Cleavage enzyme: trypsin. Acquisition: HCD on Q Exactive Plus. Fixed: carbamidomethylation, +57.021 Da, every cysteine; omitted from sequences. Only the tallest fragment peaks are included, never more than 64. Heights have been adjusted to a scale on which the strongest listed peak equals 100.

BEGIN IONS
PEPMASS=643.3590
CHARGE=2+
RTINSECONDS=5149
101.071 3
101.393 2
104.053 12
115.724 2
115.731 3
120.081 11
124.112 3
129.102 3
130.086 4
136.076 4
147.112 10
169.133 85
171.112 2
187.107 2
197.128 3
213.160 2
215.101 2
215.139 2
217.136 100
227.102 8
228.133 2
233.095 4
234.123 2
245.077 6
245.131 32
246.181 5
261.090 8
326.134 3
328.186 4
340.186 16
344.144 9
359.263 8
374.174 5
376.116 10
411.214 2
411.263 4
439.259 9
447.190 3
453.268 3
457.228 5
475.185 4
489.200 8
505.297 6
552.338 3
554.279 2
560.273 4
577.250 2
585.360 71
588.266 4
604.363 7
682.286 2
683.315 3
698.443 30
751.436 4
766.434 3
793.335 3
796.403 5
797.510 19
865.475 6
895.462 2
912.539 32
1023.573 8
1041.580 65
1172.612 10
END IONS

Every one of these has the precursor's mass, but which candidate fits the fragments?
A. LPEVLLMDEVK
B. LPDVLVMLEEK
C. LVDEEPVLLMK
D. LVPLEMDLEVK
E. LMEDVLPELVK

The answer is E, LMEDVLPELVK. Totals of matched b and y ions: 6 for A, 2 for B, 7 for C, 5 for D and 13 for E.

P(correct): 0.99
Explained peaks: y1 147.112, y2 246.181, y3 359.263, y5 585.360, y6 698.443, y7 797.510, y8 912.539, y9 1041.580, y10 1172.612, b2 245.131, b3 374.174, b4 489.200, b5 588.266, y1-H2O 129.102, y1-NH3 130.086, y9-H2O 1023.573, a2 217.136, a5 560.273, internal-DV-CO 187.107, internal-VL 213.160, internal-DV 215.101, internal-PE 227.102, internal-ME-CO 233.095, internal-ED 245.077, internal-ME 261.090, internal-EDV-H2O 326.134, internal-DVL 328.186, internal-LPE 340.186, internal-EDV 344.144, internal-MED 376.116, internal-LPEL 453.268, internal-EDVL 457.228, internal-MEDV 475.185, immonium M 104.053
Likely co-fragmented peptide: FTVNTATSAGLNFVTTGVK, 3+, precursor 643.34. Ions: y5 505.297, y6 604.363, y7 751.436, y8 865.475